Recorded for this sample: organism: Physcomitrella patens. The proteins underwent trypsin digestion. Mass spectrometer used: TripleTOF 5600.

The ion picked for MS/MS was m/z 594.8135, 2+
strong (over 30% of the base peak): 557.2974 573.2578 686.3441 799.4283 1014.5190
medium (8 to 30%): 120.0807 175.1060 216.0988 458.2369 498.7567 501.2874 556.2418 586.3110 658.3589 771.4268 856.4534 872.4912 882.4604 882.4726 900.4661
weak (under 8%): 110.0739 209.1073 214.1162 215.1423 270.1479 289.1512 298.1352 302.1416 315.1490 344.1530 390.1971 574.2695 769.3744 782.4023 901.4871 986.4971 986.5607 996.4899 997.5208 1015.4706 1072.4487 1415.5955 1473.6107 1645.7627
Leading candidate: RSVDDLITNVG
Confidence: 99%
Elemental formula: C49H85N15O19
Monoisotopic mass: 1187.6146 Da
Error: -1.8 ppm
Matched intensity: 72%
Precursor neutral mass: 1187.612 Da
Cleavage: one end was not made by the enzyme
Annotation: y2 at 175.1060 | y3 at 289.1512 | y4 at 390.1971 | b4 at 458.2369 | b5 at 573.2578 | b6 at 686.3441 | b7 at 799.4283 | b8 at 900.4661 | b9 at 1014.5190 | b10++ at 557.2974 | b5-NH3 at 556.2418 | b7-NH3 at 782.4023 | b8-H2O at 882.4726 | b9-H2O++ at 498.7567 | precursor-NH3++ at 586.3110 | int(NV) at 214.1162 | int(TN) at 216.0988